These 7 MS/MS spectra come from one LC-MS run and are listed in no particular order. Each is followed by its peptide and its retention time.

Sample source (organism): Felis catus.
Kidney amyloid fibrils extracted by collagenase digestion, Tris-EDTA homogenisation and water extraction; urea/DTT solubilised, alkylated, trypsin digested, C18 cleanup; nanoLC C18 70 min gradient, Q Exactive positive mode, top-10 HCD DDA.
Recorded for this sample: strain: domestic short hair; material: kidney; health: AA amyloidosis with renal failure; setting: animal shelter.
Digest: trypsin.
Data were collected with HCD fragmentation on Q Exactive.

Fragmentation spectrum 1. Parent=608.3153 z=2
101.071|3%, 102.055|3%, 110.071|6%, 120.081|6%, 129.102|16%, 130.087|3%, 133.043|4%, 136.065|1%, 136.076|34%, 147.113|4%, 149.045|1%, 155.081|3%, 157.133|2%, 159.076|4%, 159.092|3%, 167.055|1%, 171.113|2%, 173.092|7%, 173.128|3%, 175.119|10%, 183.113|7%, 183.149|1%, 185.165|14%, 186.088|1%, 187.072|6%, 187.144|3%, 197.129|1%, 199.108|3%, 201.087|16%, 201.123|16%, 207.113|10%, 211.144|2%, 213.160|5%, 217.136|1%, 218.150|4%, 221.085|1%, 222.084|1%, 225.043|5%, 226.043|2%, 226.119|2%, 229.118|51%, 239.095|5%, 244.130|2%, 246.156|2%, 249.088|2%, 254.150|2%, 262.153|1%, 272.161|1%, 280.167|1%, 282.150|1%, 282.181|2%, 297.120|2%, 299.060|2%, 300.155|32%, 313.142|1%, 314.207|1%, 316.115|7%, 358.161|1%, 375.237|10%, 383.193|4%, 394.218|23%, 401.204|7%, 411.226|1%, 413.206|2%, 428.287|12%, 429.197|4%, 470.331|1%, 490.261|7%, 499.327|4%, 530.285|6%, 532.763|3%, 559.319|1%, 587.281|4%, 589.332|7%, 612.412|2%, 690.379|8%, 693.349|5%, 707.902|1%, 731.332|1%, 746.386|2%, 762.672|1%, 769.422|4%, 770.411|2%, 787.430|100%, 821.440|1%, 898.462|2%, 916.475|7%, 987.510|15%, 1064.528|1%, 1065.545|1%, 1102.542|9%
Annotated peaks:
m/z 175.119: y1 +R
m/z 262.153: y2 +S
m/z 375.237: y3 +L
m/z 490.261: y4 +D
m/z 589.332: y5 +V
m/z 690.379: y6 +T
m/z 787.430: y7 +P
m/z 394.218: y7^2+
m/z 916.475: y8 +E
m/z 987.510: y9 +A
m/z 1102.542: y10 +D
m/z 229.118: b2 +LD
m/z 300.155: b3 +A
m/z 429.197: b4 +E
m/z 769.422: y7-18
m/z 770.411: y7-17
m/z 898.462: y8-18
m/z 201.123: a2
m/z 272.161: a3
m/z 401.204: a4
m/z 159.076: int(DA-28)
m/z 171.113: int(PT-28)
m/z 173.092: int(AE-28)
m/z 187.072: int(DA)
m/z 199.108: int(PT)
m/z 201.087: int(AE)
m/z 316.115: int(DAE)
m/z 413.206: int(PTVD)
m/z 102.055: imm(E)
ID: LDAEPTVDLSR (99%)
Elution time: 44.7 minutes

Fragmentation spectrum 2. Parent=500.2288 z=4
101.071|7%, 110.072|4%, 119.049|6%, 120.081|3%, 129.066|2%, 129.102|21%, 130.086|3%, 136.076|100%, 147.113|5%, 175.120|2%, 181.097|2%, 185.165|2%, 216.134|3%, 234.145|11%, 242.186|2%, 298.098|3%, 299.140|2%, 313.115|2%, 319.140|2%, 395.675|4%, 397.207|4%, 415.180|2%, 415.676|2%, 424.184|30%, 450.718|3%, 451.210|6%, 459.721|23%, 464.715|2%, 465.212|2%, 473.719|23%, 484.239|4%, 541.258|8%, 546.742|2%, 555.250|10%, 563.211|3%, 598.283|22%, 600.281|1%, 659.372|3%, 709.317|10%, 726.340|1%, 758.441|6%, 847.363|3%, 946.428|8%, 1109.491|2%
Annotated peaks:
m/z 147.113: y1 +K
m/z 234.145: y2 +S
m/z 397.207: y3 +Y
m/z 484.239: y4 +S
m/z 541.258: y5 +G
m/z 598.283: y6 +G
m/z 726.340: y7 +Q
m/z 298.098: b2 +C[+57.0215]H
m/z 563.211: b5 +AGH
m/z 395.675: b7^2+ +LN
m/z 847.363: b8 +G
m/z 424.184: b8^2+
m/z 946.428: b9 +V
m/z 473.719: b9^2+
m/z 1109.491: b10 +Y
m/z 555.250: b10^2+
m/z 129.102: y1-18
m/z 130.086: y1-17
m/z 216.134: y2-18
m/z 709.317: y7-17
m/z 415.180: b8-18^2+
m/z 415.676: b8-17^2+
m/z 464.715: b9-18^2+
m/z 546.742: b10-17^2+
m/z 129.066: int(AG)
m/z 101.071: imm(Q)
m/z 110.072: imm(H)
m/z 136.076: imm(Y)
ID: C[+57.0215]HAGHLNGVYYQGGSYSK (99%)
Elution time: 33.8 minutes

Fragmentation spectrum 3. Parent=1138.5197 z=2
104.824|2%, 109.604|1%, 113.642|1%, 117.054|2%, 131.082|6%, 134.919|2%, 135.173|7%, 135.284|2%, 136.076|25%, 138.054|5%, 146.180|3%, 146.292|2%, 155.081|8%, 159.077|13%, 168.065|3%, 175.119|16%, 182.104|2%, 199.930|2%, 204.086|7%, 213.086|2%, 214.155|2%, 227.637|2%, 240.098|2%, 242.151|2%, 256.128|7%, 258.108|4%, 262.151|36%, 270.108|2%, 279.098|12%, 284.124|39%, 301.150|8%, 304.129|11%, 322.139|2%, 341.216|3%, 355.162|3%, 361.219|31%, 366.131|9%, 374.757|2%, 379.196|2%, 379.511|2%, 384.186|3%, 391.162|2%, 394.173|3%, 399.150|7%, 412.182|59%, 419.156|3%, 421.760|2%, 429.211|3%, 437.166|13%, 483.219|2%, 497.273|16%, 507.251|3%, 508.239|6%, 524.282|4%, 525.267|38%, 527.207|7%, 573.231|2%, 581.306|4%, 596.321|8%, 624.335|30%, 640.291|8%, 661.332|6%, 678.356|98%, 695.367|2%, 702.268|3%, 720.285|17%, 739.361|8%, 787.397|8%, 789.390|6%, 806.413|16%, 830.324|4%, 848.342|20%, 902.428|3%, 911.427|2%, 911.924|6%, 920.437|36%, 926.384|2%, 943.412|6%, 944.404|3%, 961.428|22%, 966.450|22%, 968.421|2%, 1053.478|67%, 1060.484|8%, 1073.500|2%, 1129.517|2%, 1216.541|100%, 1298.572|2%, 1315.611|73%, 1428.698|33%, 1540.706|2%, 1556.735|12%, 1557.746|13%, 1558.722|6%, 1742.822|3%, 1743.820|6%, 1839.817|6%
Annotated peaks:
m/z 175.119: y1 +R
m/z 262.151: y2 +S
m/z 361.219: y3 +V
m/z 524.282: y4 +Y
m/z 581.306: y5 +G
m/z 678.356: y6 +P
m/z 806.413: y7 +Q
m/z 966.450: y8 +C[+57.0215]
m/z 1053.478: y9 +S
m/z 1216.541: y10 +Y
m/z 1315.611: y11 +V
m/z 1428.698: y12 +I
m/z 1556.735: y13 +Q
m/z 1742.822: y15 +GE
m/z 920.437: y16^2+ +P
m/z 159.077: b2 +AS
m/z 322.139: b3 +Y
m/z 437.166: b4 +D
m/z 720.285: b7 +PGE
m/z 848.342: b8 +Q
m/z 961.428: b9 +I
m/z 1060.484: b10 +V
m/z 507.251: y4-17
m/z 661.332: y6-17
m/z 789.390: y7-17
m/z 1298.572: y11-17
m/z 911.427: y16-18^2+
m/z 911.924: y16-17^2+
m/z 304.129: b3-18
m/z 419.156: b4-18
m/z 573.231: b6-18
m/z 702.268: b7-18
m/z 830.324: b8-18
m/z 943.412: b9-18
m/z 944.404: b9-17
m/z 131.082: a2
m/z 1129.517: prec-18^2+
m/z 155.081: int(PG)
m/z 213.086: int(DP)
m/z 214.155: int(QI-28)
m/z 240.098: int(EQ-18)
m/z 242.151: int(QI)
m/z 258.108: int(EQ)
m/z 270.108: int(DPG)
m/z 279.098: int(YD)
m/z 284.124: int(PGE)
m/z 341.216: int(QIV)
m/z 366.131: int(SYD)
m/z 399.150: int(DPGE)
m/z 412.182: int(PGEQ)
m/z 525.267: int(PGEQI)
m/z 624.335: int(PGEQIV)
m/z 136.076: imm(Y)
m/z 1557.746: y13 iso1
m/z 1743.820: y15 iso1
ID: ASYDPGEQIVYSC[+57.0215]QPGYVSR (99%)
Elution time: 50.5 minutes

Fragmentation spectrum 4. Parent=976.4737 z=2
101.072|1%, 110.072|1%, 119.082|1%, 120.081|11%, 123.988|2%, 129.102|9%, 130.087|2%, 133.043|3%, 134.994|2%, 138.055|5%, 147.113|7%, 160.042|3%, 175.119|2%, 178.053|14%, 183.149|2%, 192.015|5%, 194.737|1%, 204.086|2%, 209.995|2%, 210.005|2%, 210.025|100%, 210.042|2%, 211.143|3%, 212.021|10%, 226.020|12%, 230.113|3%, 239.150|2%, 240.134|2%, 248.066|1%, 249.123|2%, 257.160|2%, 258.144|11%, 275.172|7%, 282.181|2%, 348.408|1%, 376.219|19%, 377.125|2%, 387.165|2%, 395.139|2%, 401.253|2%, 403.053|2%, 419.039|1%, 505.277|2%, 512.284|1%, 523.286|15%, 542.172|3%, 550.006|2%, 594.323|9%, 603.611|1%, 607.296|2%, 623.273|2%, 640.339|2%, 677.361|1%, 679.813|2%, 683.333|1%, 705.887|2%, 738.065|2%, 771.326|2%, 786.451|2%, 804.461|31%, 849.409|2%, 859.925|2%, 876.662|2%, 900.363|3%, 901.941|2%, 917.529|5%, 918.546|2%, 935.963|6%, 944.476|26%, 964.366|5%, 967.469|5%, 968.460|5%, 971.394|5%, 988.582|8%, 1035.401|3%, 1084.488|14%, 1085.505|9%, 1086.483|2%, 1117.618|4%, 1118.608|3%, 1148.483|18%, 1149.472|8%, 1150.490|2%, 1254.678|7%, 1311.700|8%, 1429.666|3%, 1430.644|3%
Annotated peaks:
m/z 147.113: y1 +K
m/z 275.172: y2 +Q
m/z 376.219: y3 +T
m/z 523.286: y4 +F
m/z 594.323: y5 +A
m/z 804.461: y7 +PL
m/z 988.582: y9 +AL
m/z 1117.618: y10 +E
m/z 1254.678: y11 +H
m/z 1311.700: y12 +G
m/z 705.887: y13^2+ +V
m/z 395.139: b3 +FSC[+57.0215]
m/z 542.172: b4 +M[+15.9949]
m/z 964.366: b8
m/z 1035.401: b9 +A
m/z 1148.483: b10 +L
m/z 623.273: b11^2+ +P
m/z 679.813: b12^2+ +L
m/z 1429.666: b13 +A
m/z 129.102: y1-18
m/z 130.087: y1-17
m/z 257.160: y2-18
m/z 258.144: y2-17
m/z 505.277: y4-18
m/z 786.451: y7-18
m/z 377.125: b3-18
m/z 771.326: b7-64
m/z 900.363: b8-64
m/z 1084.488: b10-64
m/z 944.476: prec-64^2+
m/z 967.469: prec-18^2+
m/z 282.181: int(ALP)
m/z 101.072: imm(Q)
m/z 110.072: imm(H)
m/z 120.081: imm(F)
m/z 133.043: imm(C(cam))
ID: FSC[+57.0215]M[+15.9949]VGHEALPLAFTQK (99%)
Elution time: 51.0 minutes

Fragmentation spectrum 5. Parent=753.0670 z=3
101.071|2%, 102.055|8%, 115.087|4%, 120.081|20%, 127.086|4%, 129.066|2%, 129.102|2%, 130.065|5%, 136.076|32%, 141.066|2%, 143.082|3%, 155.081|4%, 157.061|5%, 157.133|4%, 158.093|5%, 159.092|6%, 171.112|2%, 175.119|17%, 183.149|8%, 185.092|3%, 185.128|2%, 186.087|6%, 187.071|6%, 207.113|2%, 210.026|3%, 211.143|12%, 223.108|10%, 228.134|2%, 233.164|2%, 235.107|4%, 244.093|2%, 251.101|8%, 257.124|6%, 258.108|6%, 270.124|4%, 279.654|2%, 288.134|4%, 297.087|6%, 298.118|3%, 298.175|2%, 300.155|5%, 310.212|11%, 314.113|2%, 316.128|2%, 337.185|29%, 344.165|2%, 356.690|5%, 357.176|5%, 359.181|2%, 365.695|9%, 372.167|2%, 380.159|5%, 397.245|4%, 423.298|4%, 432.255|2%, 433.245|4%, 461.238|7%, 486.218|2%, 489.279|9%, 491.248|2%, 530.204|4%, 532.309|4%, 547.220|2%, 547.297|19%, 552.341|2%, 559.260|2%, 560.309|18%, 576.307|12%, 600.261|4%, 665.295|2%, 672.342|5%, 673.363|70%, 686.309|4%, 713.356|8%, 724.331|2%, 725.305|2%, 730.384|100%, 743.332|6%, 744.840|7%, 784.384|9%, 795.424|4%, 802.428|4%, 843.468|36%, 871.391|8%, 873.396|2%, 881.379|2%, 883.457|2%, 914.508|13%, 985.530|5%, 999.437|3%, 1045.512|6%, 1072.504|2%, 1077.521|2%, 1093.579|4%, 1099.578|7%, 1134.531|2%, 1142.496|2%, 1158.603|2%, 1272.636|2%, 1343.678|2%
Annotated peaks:
m/z 175.119: y1 +R
m/z 432.255: y4 +ASV
m/z 489.279: y5 +G
m/z 576.307: y6 +S
m/z 673.363: y7 +P
m/z 337.185: y7^2+
m/z 730.384: y8 +G
m/z 365.695: y8^2+
m/z 843.468: y9 +L
m/z 914.508: y10 +A
m/z 985.530: y11 +A
m/z 1099.578: y12 +N
m/z 251.101: b2 +YS
m/z 461.238: b4 +PL
m/z 560.309: b5 +V
m/z 802.428: b7 +LE
m/z 1045.512: b9 +NE
m/z 1158.603: b10 +L
m/z 1272.636: b11 +N
m/z 1343.678: b12 +A
m/z 158.093: y1-17
m/z 279.654: y6-18^2+
m/z 713.356: y8-17
m/z 356.690: y8-18^2+
m/z 357.176: y8-17^2+
m/z 784.384: y16-17^2+
m/z 223.108: a2
m/z 433.245: a4
m/z 532.309: a5
m/z 101.071: int(GA-28)
m/z 115.087: int(AA-28)
m/z 127.086: int(GP-28)
m/z 129.066: int(GA)
m/z 143.082: int(AA)
m/z 155.081: int(GP)
m/z 157.133: int(AL-28)
m/z 171.112: int(LG)
m/z 183.149: int(PL-28)
m/z 185.092: int(SP)
m/z 185.128: int(AL)
m/z 186.087: int(NA)
m/z 211.143: int(PL)
m/z 228.134: int(LN)
m/z 244.093: int(EN)
m/z 257.124: int(NAA)
m/z 298.175: int(SPL)
m/z 310.212: int(PLV)
m/z 397.245: int(SPLV)
m/z 423.298: int(PLVL)
m/z 486.218: int(LENE)
m/z 552.341: int(PLVLE)
m/z 102.055: imm(E)
m/z 136.076: imm(Y)
ID: YSPLVLENELNAALGPSGASVR (99%)
Elution time: 66.8 minutes

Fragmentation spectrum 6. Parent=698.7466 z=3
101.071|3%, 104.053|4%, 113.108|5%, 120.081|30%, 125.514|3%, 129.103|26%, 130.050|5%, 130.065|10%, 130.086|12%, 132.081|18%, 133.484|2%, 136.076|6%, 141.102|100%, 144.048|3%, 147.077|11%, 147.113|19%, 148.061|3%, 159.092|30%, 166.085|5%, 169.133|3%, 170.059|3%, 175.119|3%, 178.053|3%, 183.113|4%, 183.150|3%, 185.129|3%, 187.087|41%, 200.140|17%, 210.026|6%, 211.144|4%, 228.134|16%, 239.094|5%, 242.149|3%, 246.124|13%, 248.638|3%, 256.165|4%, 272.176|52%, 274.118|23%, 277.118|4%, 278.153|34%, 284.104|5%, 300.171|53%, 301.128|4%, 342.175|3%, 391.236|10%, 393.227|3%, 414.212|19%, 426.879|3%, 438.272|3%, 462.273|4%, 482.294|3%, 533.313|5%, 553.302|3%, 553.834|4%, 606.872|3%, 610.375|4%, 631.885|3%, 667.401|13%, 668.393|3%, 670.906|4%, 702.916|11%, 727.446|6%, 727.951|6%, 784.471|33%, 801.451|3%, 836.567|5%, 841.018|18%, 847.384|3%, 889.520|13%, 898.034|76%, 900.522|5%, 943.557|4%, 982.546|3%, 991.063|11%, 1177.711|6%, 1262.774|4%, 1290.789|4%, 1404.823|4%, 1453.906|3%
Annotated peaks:
m/z 147.113: y1 +K
m/z 278.153: y2 +M
m/z 391.236: y3 +I
m/z 462.273: y4 +A
m/z 533.313: y5 +A
m/z 943.557: y9
m/z 606.872: y11^2+ +LR
m/z 670.906: y12^2+ +Q
m/z 1453.906: y13 +L
m/z 727.446: y13^2+
m/z 784.471: y14^2+ +N
m/z 841.018: y15^2+ +I
m/z 898.034: y16^2+ +N
m/z 991.063: y17^2+ +W
m/z 300.171: b2 +LW
m/z 414.212: b3 +N
m/z 129.103: y1-18
m/z 130.086: y1-17
m/z 889.520: y16-17^2+
m/z 982.546: y17-17^2+
m/z 900.522: b16-17^2+
m/z 272.176: a2
m/z 185.129: int(IA)
m/z 200.140: int(NI-28)
m/z 228.134: int(NI)
m/z 242.149: int(LQ)
m/z 256.165: int(IAA)
m/z 301.128: int(WN)
m/z 342.175: int(NIN)
m/z 482.294: int(PSLIA)
m/z 101.071: imm(Q)
m/z 104.053: imm(M)
m/z 159.092: imm(W)
m/z 727.951: y13^2+ iso1
ID: LWNINLQLRPSLIAAIMK (99%)
Elution time: 70.2 minutes

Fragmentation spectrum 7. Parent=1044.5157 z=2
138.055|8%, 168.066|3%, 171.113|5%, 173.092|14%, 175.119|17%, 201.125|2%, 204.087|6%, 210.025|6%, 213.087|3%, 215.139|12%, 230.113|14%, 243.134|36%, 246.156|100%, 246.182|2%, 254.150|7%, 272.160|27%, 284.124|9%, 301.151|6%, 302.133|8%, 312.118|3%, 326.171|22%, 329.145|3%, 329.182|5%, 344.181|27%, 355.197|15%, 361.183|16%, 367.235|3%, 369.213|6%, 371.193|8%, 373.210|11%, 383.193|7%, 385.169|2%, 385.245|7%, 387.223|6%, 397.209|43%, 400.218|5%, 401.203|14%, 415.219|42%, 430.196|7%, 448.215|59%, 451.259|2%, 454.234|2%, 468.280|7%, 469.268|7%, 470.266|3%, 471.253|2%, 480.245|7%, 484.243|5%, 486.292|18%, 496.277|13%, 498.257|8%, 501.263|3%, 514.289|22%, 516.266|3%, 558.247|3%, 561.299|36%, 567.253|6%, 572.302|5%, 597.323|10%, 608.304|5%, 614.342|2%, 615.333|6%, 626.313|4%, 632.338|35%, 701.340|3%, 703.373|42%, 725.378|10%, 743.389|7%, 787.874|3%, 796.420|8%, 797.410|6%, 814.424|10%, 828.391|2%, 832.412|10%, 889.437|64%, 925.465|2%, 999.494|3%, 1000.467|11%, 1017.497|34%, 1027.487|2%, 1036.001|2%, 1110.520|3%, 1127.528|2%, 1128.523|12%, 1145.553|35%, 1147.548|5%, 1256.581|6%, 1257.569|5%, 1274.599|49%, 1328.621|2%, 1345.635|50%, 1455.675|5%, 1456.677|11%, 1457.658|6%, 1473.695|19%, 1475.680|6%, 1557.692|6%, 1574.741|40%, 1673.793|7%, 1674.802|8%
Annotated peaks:
m/z 175.119: y1 +R
m/z 246.156: y2 +A
m/z 361.183: y3 +D
m/z 448.215: y4 +S
m/z 561.299: y5 +L
m/z 632.338: y6 +A
m/z 703.373: y7 +A
m/z 832.412: y8 +E
m/z 889.437: y9 +G
m/z 1017.497: y10 +Q
m/z 1145.553: y11 +Q
m/z 1274.599: y12 +E
m/z 1345.635: y13 +A
m/z 1473.695: y14 +Q
m/z 1574.741: y15 +T
m/z 787.874: y15^2+
m/z 243.134: b2 +LE
m/z 344.181: b3 +T
m/z 415.219: b4 +A
m/z 514.289: b5 +V
m/z 615.333: b6 +T
m/z 743.389: b7 +Q
m/z 814.424: b8 +A
m/z 999.494: y10-18
m/z 1000.467: y10-17
m/z 1128.523: y11-17
m/z 1256.581: y12-18
m/z 1257.569: y12-17
m/z 1455.675: y14-18
m/z 326.171: b3-18
m/z 397.209: b4-18
m/z 496.277: b5-18
m/z 597.323: b6-18
m/z 725.378: b7-18
m/z 796.420: b8-18
m/z 797.410: b8-17
m/z 925.465: b9-18
m/z 215.139: a2
m/z 387.223: a4
m/z 486.292: a5
m/z 1036.001: prec-17^2+
m/z 171.113: int(AV)
m/z 173.092: int(TA)
m/z 201.125: int(VT)
m/z 230.113: int(TQ)
m/z 254.150: int(TAV-18)
m/z 272.160: int(TAV)
m/z 284.124: int(ETA-18)
m/z 301.151: int(TQA)
m/z 302.133: int(ETA)
m/z 329.145: int(QAE)
m/z 329.182: int(VTQ)
m/z 373.210: int(TAVT)
m/z 400.218: int(AVTQ)
m/z 401.203: int(ETAV)
m/z 430.196: int(TQAE)
ID: LETAVTQAEQQGEAALSDAR (99%)
Elution time: 53.8 minutes